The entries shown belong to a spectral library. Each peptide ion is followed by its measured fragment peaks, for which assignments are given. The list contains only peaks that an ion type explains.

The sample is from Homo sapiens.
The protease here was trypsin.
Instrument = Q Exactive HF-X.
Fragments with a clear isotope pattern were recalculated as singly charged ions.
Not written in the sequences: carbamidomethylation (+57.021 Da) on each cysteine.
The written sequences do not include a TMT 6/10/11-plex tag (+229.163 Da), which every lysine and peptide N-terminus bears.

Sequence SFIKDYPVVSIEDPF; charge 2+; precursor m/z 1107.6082
120.081	5	imm F
136.076	4	imm Y
169.134	3	int PV-CO
173.129	5	int SI-CO
185.092	6	int DP-CO
197.129	5	int PV
201.123	4	int SI
213.087	5	int DP
230.170	34	tag ion
263.139	63	y2+
317.202	6	b1+
378.166	6	y3+
464.271	7	b2+
577.354	5	b3+
934.613	8	b4+
1049.640	100	b5+
1184.709	11	a6+
1212.704	50	b6+
1309.757	30	b7+
1380.830	21	a8+
1408.825	54	b8+
1479.899	8	a9+
1507.894	26	b9+
1566.928	3	a10+
1576.915	27	b10-H2O+
1594.926	20	b10+
1690.000	4	b11-H2O+
1952.080	9	b13+
Confidence: near certain, 99%

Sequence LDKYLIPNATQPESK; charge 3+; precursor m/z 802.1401
212.103	17	int PN
230.170	67	tag ion
283.140	14	int PNA
315.259	9	a1+
343.254	17	b1+
376.276	20	y1+
458.282	11	b2+
463.308	23	y2+
592.351	8	y3+
689.404	77	y4+
815.540	8	b3+
950.608	14	a4+
978.603	40	b4+
1063.693	40	a5+
1091.688	100	b5+
1176.776	22	a6+
1200.644	16	y9+
1204.772	76	b6+
1415.868	13	b8+
1486.906	7	b9+
Confidence: near certain, 99%

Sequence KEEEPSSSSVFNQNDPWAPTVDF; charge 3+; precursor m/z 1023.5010
120.081	30	imm F
159.092	26	imm W
171.113	30	int PT-CO
181.097	77	int PT-H2O
199.108	54	int PT
215.103	21	int VD
230.171	70	tag ion
243.109	17	int NQ
256.145	53	int PW-CO
280.166	48	int PTV-H2O
281.114	36	y2+
284.140	48	int PW
298.176	19	int PTV
355.177	33	int PWA
413.204	63	int PTVD
578.283	83	y5+
587.429	16	b1+
845.515	23	b3+
974.558	68	b4+
1158.643	16	b6+
1245.676	19	b7+
1314.692	16	b8-H2O+
1332.707	33	b8+
1391.744	23	a9+
1401.730	69	b9-H2O+
1419.740	100	b9+
1490.814	39	a10+
1500.797	60	b10-H2O+
1518.808	98	b10+
1665.878	68	b11+
1779.919	53	b12+
1907.979	29	b13+
2022.023	17	b14+
2120.027	50	b15-NH3+
2137.049	89	b15+
Confidence: near certain, 99%

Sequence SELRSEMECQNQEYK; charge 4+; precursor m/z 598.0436
101.071	14	imm Q
102.055	10	imm E
133.043	12	imm C(cam)
136.076	24	imm Y
230.170	45	tag ion
376.276	71	y1+
539.339	69	y2+
650.368	11	y3-H2O+
668.382	29	y3+
779.413	6	y4-NH3+
796.443	6	y4+
903.510	7	a6+
931.505	33	b6+
1034.550	7	a7+
1062.546	39	b7+
1163.592	38	a8+
1191.588	100	b8+
1323.623	33	a9+
1333.603	5	b9-H2O+
1351.620	41	b9+
1451.683	26	a10+
1479.678	27	b10+
1593.722	18	b11+
1704.753	6	b12-NH3+
Confidence: near certain, 99%